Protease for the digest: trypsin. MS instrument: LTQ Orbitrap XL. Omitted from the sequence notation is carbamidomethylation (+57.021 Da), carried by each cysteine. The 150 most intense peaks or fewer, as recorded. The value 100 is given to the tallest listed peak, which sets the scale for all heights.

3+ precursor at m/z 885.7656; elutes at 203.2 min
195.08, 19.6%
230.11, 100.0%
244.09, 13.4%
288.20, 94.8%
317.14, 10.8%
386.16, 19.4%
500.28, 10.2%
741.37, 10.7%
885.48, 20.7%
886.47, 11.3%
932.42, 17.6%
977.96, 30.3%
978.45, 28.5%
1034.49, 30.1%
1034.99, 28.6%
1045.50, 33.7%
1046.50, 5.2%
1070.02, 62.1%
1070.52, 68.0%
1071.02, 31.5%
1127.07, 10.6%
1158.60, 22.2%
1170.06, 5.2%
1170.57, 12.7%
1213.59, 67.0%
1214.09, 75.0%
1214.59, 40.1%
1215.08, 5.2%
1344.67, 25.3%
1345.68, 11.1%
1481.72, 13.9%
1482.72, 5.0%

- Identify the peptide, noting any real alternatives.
  TQSSIALSDDGVHWILCNASPDIR (confidence 99%)

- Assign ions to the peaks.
  b2 at 230.11, y2 at 288.20, b3 at 317.14, b4-H2O at 386.16, y4 at 500.28, y12 2+ at 741.37, y8 at 932.42, y17 2+ at 977.96, y17 2+ isotope at 978.45, y18 2+ at 1034.49, y18 2+ isotope at 1034.99, y9 at 1045.50, y9 isotope at 1046.50, y19 2+ at 1070.02, y19 2+ isotope at 1070.52, y19 2+ 2nd isotope at 1071.02, y10 at 1158.60, y21 2+ at 1170.06, y21 2+ isotope at 1170.57, y22 2+ at 1213.59, y22 2+ isotope at 1214.09, y22 2+ 2nd isotope at 1214.59, y22 2+ 3rd isotope at 1215.08, y11 at 1344.67, y11 isotope at 1345.68, y12 at 1481.72, y12 isotope at 1482.72

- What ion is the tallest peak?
  At m/z 230.11: b2, corresponding to the first 2 residues (TQ), charge 1+.

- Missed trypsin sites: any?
  None present.

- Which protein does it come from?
  Coenzyme PQQ synthesis protein B (pqqB, Q88QV5), residues 38 to 61.

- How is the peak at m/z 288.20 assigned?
  The signal at m/z 288.20 corresponds to y2, namely the last 2 residues (IR), charge 1+.